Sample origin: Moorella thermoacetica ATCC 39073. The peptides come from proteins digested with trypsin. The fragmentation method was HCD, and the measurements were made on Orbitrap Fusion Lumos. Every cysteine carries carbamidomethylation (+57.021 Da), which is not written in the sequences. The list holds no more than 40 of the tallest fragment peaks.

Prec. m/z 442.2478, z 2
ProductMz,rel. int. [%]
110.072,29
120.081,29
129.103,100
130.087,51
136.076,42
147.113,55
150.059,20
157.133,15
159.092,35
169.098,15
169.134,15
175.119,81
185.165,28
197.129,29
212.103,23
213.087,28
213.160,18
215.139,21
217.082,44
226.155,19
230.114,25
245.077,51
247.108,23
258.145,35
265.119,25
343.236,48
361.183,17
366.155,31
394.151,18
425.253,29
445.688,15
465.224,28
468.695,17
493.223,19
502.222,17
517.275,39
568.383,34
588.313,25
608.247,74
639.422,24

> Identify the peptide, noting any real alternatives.
  DEAPKPVK	95%

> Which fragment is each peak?
y1-H2O 129.103; y1 147.113; b2 245.077; y1-NH3 130.087; y3 343.236; a2 217.082; y5 568.383; y6 639.422

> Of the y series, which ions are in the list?
y1, y3, y5 and y6.